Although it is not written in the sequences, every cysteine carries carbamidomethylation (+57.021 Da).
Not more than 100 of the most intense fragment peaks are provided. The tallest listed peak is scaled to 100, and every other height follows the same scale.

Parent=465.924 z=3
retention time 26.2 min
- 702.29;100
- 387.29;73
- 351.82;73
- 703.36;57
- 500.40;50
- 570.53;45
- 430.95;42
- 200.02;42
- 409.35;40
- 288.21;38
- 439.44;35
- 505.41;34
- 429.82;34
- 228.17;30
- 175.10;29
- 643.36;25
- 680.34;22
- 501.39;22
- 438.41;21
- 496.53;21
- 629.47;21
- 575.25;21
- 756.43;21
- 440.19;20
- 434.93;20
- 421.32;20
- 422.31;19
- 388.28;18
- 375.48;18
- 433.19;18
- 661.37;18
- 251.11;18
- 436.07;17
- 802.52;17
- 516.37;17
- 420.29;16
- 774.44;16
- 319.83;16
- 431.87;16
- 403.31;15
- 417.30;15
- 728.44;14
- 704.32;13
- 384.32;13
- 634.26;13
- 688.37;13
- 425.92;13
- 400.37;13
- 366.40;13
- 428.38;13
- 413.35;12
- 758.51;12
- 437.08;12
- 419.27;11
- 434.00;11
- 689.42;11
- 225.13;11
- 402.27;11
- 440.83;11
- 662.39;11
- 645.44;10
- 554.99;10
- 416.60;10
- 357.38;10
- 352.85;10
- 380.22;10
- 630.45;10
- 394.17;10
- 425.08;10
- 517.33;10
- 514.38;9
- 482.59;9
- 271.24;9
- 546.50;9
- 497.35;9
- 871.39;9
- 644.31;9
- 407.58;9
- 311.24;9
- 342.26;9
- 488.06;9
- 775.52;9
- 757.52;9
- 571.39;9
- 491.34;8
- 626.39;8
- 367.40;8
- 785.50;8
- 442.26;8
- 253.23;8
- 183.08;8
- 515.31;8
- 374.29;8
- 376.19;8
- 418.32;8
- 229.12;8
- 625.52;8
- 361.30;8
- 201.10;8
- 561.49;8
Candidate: KKHEDEEIVIR
Confidence: 99%
Calculated mass: 1394.7518 Da | Intensity explained: 23% | Neutral mass: 1394.750 Da
Marked peaks: 175.10: y1 | 288.21: y2 | 319.83: b5²⁺ | 384.32: b6²⁺ | 387.29: y3 | 388.28: y3 13C | 500.40: y4 | 501.39: y4 13C | 505.41: b8²⁺ | 554.99: b9²⁺ | 561.49: y9-H2O²⁺ | 570.53: y9²⁺ | 625.52: y10-H2O²⁺ | 629.47: y5 | 630.45: y5 13C | 758.51: y6

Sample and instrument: The biological source of the sample is Trypanosoma cruzi Dm28c. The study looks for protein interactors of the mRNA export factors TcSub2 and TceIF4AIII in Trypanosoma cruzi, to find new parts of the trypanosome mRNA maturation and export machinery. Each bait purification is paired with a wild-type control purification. Recorded for this sample: strain: Dm28c; genotype: wild type. Digestion was done with trypsin. Run on LTQ Orbitrap XL ETD. Expect fragment mass errors of up to 0.5 m/z.